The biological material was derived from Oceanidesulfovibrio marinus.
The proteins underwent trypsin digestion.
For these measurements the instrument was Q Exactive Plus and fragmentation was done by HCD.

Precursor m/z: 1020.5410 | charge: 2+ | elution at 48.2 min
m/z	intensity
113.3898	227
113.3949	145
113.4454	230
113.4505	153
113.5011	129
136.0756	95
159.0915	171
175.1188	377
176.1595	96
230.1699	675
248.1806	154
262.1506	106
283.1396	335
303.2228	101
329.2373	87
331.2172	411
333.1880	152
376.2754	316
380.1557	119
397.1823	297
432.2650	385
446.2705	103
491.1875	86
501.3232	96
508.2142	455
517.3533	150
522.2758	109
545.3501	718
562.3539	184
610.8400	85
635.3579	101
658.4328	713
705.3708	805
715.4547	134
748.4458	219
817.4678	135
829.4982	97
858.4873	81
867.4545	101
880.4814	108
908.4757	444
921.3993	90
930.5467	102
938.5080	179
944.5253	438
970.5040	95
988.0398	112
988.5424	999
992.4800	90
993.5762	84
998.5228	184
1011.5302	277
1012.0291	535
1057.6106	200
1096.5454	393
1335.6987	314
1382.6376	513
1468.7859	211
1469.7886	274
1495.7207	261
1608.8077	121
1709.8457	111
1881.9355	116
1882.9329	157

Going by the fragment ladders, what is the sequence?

Precursor (2+) at m/z 1020.5410: neutral mass 2039.067 Da.

Beginning at water plus a proton (19.018), read the y ions from the C-terminus:
y1 175.1188: +156.1010 = R
y2 262.1506: +87.0318 = S
y3 333.1880: +71.0374 = A
y4 446.2705: +113.0825 = L/I
y6 705.3708: +259.1003 = a mass that would fit C(+57.02) + V, or M + Q
y? 1096.5454: +391.1746 = an unread stretch
y? 1382.6376: +286.0922 = an unread stretch
y? 1608.8077: +226.1701 = maybe L/I + L/I
y? 1709.8457: +101.0380 = T
From: last y ion; to: whole peptide (MH+); difference: 330.23 = T with the terminal +229.16

b series, reading in from the N-terminus, initial value a proton (1.007):
b1 331.2172: +330.2099 = T with the terminal +229.16
b2 432.2650: +101.0478 = T
b3 545.3501: +113.0851 = L/I
b4 658.4328: +113.0827 = L/I
b5 715.4547: +57.0219 = G
b6 829.4982: +114.0435 = N
b7 944.5253: +115.0271 = D
b8 1057.6106: +113.0853 = L/I
b10 1335.6987: +278.0881 = a mass that would fit D + Y, or M + M(+15.99)
b11 1495.7207: +160.0220 = C(+57.02)

From b 1495.7207, y 446.2705 and the neutral mass: 99.09 = V

Combined: (tmt)-TTLLGNDL{278.0881}C(cam)VLASR. These steps give only the mass of each gap. L stands for leucine or isoleucine, which have the same mass.

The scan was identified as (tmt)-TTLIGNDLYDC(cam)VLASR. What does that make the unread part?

278.0881 Da is YD, whose residues add up to 278.090.
Whole peptide: calculated 2039.056 Da, measured 2039.067.

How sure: almost certain, 99%
Fragment annotation: Imm-Y at 136.08 | y1 at 175.12 | intact tag at 230.17 | y2 at 262.15 | a1 at 303.22 | b1 at 331.22 | y3 at 333.19 | b2 at 432.27 | y4 at 446.27 | a3 at 517.35 | b3 at 545.35 | b4 at 658.43 | y6 at 705.37 | b5 at 715.45 | b6 at 829.50 | b7 at 944.53 | prec-H2O^2 at 1011.53 | prec-NH3^2 at 1012.03 | b8 at 1057.61 | y9 at 1096.55 | b10 at 1335.70 | y12 at 1382.64 | b11 at 1495.72 | y14 at 1608.81 | y15 at 1709.85